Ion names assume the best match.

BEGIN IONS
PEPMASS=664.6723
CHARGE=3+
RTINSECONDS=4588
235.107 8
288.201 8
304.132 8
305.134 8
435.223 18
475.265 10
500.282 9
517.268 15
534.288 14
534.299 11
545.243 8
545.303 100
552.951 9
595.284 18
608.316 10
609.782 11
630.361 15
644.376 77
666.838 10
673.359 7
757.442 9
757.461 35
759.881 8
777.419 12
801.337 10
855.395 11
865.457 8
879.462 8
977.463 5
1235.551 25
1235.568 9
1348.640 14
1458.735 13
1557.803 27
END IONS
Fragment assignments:
235.107,b2
288.201,y2
304.132,b3-18
435.223,b4
500.282,y9^2
534.288,b5
545.303,y5
608.316,y11^2
644.376,y6
757.461,y7
879.462,y16^2
1235.551,b11
1348.640,b12
1458.735,y13
1557.803,y14
Top hit: SFSIVDQN[+0.9840]TNQLVAADLR
Reliability: medium, 75%
Other candidates: SFSIVDQNTN[+0.9840]QLVAADLR [very low, 10%]; SFSIVDQ[+0.9840]NTNQLVAADLR [very low, 5%]
Too few site-determining ions to place the modification firmly.
From protein: Uncharacterized protein (A0A6M4B796) | Precursor neutral mass: 1990.995 Da

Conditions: Enzyme used for proteolysis: trypsin. Instrument used: timsTOF HT.